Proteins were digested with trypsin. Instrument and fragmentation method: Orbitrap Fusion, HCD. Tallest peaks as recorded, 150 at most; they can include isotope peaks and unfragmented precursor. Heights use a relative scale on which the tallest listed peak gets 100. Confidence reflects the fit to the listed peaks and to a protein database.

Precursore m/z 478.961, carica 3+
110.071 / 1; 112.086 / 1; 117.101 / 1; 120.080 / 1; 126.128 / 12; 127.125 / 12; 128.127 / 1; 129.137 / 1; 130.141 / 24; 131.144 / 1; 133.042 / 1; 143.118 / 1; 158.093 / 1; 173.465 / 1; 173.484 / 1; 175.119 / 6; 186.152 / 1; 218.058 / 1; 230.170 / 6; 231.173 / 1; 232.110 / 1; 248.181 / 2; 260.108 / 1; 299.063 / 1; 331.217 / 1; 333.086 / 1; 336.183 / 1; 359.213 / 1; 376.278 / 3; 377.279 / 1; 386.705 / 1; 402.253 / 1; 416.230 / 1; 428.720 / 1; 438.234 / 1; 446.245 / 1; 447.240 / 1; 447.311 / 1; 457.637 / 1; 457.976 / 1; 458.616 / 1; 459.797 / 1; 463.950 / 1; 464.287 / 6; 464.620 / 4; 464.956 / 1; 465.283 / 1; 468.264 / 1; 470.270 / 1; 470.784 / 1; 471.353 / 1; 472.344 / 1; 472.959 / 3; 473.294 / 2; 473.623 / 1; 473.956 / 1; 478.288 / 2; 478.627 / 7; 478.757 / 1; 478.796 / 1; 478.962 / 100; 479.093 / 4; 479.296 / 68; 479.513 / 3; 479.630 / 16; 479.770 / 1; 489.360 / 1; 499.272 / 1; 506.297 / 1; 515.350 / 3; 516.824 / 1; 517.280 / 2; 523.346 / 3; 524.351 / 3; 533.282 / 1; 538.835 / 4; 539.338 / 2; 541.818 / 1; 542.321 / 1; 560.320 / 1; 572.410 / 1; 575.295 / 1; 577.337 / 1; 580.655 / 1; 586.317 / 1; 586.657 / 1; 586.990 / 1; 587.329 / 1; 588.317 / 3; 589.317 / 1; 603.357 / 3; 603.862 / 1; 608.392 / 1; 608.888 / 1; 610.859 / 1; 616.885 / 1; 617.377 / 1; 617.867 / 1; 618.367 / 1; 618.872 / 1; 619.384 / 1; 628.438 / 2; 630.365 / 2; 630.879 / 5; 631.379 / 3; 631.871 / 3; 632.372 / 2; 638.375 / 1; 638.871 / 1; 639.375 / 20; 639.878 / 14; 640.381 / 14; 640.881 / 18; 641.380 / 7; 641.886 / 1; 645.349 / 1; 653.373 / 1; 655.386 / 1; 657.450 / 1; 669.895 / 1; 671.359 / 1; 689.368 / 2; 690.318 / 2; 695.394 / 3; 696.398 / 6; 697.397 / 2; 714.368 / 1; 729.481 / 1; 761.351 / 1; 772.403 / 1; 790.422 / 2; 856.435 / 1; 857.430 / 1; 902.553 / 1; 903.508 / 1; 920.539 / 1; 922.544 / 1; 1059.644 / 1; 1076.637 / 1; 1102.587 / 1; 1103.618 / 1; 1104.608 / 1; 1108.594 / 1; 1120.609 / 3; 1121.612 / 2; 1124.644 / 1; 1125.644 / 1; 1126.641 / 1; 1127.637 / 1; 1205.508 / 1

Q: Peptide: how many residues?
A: Residues: 9.

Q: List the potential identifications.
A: [TMT6plex]-EGTATTLK[TMT6plex]R (0.99)

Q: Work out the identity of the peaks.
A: 175.12 [y1], 459.80 [y6^2+], 538.84 [y8^2+], 359.21 [b1], 416.23 [b2], 517.28 [b3], 588.32 [b4], 689.37 [b5], 790.42 [b6], 903.51 [b7], 630.88 [b8^2+], 158.09 [y1-NH3], 515.35 [y2-NH3], 628.44 [y3-NH3], 729.48 [y4-NH3], 1059.64 [y8-NH3], 499.27 [b3-H2O], 671.36 [b5-H2O], 772.40 [b6-H2O], 331.22 [a1], 560.32 [a4], 472.96 [precursor-H2O^3+], 478.96 [precursor^3+], 112.09 [immonium R-NH3], 230.17 [whole tag], 126.13 [reporter ion], 127.13 [reporter ion], 128.13 [reporter ion], 129.14 [reporter ion], 130.14 [reporter ion], 131.14 [reporter ion], 231.17 [whole tag isotope], 473.29 [precursor-H2O^3+ isotope], 479.30 [precursor^3+ isotope], 479.63 [precursor^3+ 2nd isotope], 539.34 [y8^2+ isotope], 589.32 [b4 isotope], 631.38 [b8^2+ isotope]

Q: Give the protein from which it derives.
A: ACT domain-containing protein (CHLRE_18g749447v5, A0A2K3CNJ5), residues 291 to 299.

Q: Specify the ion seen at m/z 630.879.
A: The ion observed at m/z 630.879 is b8^2+. It represents the first 8 residues (EGTATTLK), charge 2+.